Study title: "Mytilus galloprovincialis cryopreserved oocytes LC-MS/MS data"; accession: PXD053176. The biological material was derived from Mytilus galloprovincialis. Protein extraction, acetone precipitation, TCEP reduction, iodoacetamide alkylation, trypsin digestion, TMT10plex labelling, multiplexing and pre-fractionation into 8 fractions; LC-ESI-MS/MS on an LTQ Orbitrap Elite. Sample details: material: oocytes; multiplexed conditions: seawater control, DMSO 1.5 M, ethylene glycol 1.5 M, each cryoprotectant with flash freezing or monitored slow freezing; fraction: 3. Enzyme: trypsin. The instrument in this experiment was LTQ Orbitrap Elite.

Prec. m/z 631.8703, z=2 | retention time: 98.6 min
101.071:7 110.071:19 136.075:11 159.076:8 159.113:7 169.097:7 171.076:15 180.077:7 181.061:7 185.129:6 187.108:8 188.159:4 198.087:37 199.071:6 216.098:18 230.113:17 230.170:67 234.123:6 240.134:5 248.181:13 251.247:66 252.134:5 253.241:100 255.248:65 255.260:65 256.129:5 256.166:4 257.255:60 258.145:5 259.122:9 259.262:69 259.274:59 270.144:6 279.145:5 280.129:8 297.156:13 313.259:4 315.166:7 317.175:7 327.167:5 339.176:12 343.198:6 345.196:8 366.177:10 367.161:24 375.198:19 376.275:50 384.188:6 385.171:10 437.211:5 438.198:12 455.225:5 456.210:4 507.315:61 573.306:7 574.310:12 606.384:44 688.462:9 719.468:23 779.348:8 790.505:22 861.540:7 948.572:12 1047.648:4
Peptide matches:
- QSVSAALVMK(+229.16), 0.99
Mods: a TMT 6/10/11-plex tag on K10; Monoisotopic mass: 1261.7267 Da; Neutral mass: 1261.726 Da; Residues the ladder does not order: Q1-S2
Peak labels:
101.071 7 a1
110.071 19 ?
136.075 11 ?
159.076 8 ?
159.113 7 ?
169.097 7 ?
171.076 15 ?
180.077 7 ?
181.061 7 ?
185.129 6 ?
187.108 8 ?
188.159 4 ?
198.087 37 b2-18
199.071 6 b2-17
216.098 18 b2
230.113 17 internal SAA
230.170 67 cleaved tag
234.123 6 ?
240.134 5 internal VSA-18
248.181 13 ?
251.247 66 ?
252.134 5 ?
253.241 100 ?
255.248 65 ?
255.260 65 ?
256.129 5 ?
256.166 4 internal AAL
257.255 60 ?
258.145 5 internal VSA
259.122 9 ?
259.262 69 ?
259.274 59 ?
270.144 6 ?
279.145 5 ?
280.129 8 ?
297.156 13 b3-18
313.259 4 ?
315.166 7 b3
317.175 7 ?
327.167 5 ?
339.176 12 ?
343.198 6 internal SAAL
345.196 8 ?
366.177 10 ?
367.161 24 ?
375.198 19 ?
376.275 50 y1
384.188 6 b4-18
385.171 10 b4-17
437.211 5 ?
438.198 12 ?
455.225 5 b5-18
456.210 4 b5-17
507.315 61 y2
573.306 7 ?
574.310 12 ?
606.384 44 y3
688.462 9 ?
719.468 23 y4
779.348 8 ?
790.505 22 y5
861.540 7 y6
948.572 12 y7
1047.648 4 y8